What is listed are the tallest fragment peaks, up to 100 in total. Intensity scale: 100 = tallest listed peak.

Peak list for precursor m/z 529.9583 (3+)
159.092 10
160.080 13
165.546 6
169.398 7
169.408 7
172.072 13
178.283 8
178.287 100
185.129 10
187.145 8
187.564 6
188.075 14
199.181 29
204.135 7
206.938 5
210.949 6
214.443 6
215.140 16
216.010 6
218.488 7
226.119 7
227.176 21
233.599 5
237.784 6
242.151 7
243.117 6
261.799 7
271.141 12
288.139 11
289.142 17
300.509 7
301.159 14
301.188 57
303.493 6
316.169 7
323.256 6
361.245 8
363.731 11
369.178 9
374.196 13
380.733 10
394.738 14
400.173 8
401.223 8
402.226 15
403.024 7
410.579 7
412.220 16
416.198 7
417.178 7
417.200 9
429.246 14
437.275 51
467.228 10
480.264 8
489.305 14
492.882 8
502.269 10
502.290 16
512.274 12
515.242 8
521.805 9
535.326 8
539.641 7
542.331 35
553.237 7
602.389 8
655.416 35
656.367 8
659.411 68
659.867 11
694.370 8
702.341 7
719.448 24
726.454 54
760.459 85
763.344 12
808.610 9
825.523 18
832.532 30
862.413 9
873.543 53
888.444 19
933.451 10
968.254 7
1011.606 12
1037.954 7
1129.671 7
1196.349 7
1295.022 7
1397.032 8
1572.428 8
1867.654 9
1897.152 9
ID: GNVE[Methyl]YWVALIQPGK, probability 85%
Formula: C75H114N18O20; Calculated mass: 1586.8457 Da; Precursor mass error: +4.6 ppm; Explained intensity: 23%; Backbone bonds with an ion: 10 of 13; From protein: Large ribosomal subunit protein uL16 (rplP, P0ADY9); Residues: 87-100
Fragment matches:
  204.135 y2+
  301.188 y3+
  429.246 y4+
  542.331 y5+
  655.416 y6+
  726.454 y7+
  363.731 y7++
  825.523 y8+
  1011.606 y9+
  172.072 b2+
  271.141 b3+
  763.344 b6+
  862.413 b7+
  933.451 b8+
  412.220 y4-NH3+
  159.092 Imm-W

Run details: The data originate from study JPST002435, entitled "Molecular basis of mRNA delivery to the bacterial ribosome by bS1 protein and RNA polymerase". Taxonomy: Escherichia coli. The sample: fraction: peptide SEC fraction 11. The digestion used trypsin. For these measurements the instrument was Orbitrap Fusion Lumos and fragmentation was done by HCD.